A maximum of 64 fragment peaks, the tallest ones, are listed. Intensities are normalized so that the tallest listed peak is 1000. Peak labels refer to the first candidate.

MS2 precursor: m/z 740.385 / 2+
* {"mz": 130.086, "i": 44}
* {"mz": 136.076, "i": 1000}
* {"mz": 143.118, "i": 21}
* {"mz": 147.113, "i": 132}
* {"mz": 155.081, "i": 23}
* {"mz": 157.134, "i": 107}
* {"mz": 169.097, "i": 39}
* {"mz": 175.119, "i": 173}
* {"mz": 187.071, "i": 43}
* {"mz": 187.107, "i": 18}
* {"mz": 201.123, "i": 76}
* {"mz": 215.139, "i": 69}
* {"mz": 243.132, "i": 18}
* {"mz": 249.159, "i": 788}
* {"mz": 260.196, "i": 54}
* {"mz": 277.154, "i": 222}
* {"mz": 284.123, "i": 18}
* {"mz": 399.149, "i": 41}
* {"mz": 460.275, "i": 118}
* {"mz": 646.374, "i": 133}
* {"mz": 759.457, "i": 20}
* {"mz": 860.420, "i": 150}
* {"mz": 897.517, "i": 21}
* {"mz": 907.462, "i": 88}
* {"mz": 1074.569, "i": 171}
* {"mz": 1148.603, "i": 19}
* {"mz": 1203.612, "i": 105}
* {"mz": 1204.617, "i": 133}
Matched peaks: 147.113 (y1 +K); 260.196 (y2 +I); 460.275 (y4 +AE); 646.374 (y6 +SV); 759.457 (y7 +L); 1074.569 (y10 +GEE); 1203.612 (y11 +E); 277.154 (b2 +YL); 130.086 (y1-NH3); 249.159 (a2); 169.097 (int SV-H2O); 187.071 (int EG); 187.107 (int SV); 201.123 (int LS); 215.139 (int LE-CO); 243.132 (int LE); 136.076 (Imm-Y); 1204.617 (y11 isotope)
Proposed peptide: YLEGEELSVAEIK
Confidence in the match: very strong
Modified residues: none | Elemental formula: C66H106N14O24 | Calculated monoisotopic mass: 1478.7504 Da | Bond coverage: 7 of 12 | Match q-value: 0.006 | Precursor neutral mass: 1478.755 Da | Order not fixed by the main ion series: Y1-L2, G4-E6, S8-V9, A10-E11

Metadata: Digested with trypsin. Instrument of acquisition: Q Exactive.